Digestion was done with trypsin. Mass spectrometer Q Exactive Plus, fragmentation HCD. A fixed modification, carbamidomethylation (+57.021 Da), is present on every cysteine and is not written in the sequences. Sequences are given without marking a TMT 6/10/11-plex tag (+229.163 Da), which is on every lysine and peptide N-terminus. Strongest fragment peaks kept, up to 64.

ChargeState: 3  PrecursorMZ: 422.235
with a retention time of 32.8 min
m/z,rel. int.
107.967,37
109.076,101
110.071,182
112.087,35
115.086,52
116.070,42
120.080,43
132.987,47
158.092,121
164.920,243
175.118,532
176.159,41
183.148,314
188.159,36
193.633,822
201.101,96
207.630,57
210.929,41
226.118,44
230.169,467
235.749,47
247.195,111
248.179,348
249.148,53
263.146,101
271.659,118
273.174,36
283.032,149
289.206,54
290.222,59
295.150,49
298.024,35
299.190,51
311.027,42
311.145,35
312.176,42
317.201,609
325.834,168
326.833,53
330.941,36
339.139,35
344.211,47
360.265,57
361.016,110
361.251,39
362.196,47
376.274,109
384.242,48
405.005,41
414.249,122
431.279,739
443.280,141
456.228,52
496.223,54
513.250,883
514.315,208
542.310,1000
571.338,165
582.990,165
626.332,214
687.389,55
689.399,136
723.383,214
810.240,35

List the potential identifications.
SPQPLGGSHR 99%

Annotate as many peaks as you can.
110.07: immonium H, 112.09: immonium R-NH3, 158.09: y1-NH3, 175.12: y1, 226.12: int(PQ), 230.17: cleaved tag, 289.21: a1, 295.15: y2-NH3, 312.18: y2, 317.20: b1, 339.14: int(GGSH), 362.20: y7^2+, 414.25: b2, 456.23: y4, 496.22: y5-NH3, 513.25: y5, 514.32: a3, 542.31: b3, 626.33: y6, 723.38: y7

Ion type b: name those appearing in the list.
b1, b2 and b3.

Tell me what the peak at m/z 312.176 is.
At m/z 312.176 the ion is y2, which denotes the last 2 residues (HR), charge 1+.

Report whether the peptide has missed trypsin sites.
Missed cleavages: none.